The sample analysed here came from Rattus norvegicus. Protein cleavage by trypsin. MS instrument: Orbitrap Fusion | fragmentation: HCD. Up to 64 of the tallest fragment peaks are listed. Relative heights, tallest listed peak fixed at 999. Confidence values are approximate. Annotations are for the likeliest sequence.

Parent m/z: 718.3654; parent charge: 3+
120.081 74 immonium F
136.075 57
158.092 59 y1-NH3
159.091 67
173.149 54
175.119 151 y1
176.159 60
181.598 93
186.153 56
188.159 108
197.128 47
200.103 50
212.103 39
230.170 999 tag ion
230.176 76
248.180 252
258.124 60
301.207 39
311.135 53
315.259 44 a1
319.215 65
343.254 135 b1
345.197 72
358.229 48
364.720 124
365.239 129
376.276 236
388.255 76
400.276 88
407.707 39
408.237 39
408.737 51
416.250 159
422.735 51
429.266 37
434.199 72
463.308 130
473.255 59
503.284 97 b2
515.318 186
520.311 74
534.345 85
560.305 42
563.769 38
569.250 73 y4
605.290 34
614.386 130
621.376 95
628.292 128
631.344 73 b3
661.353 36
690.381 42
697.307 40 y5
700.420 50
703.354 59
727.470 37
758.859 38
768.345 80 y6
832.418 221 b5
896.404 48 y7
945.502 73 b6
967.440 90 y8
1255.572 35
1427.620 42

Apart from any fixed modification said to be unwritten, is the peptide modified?
Yes, record a TMT 6/10/11-plex tag on the N-terminus, carbamidomethylation on C2 and carbamidomethylation on C14.

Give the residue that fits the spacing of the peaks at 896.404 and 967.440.
A residue mass of 71.037, that of alanine (A), matches the observed gap of 71.036.

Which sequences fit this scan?
(tmt)-IC(cam)QSNLQLAQAQFC(cam)SR, probability 0.99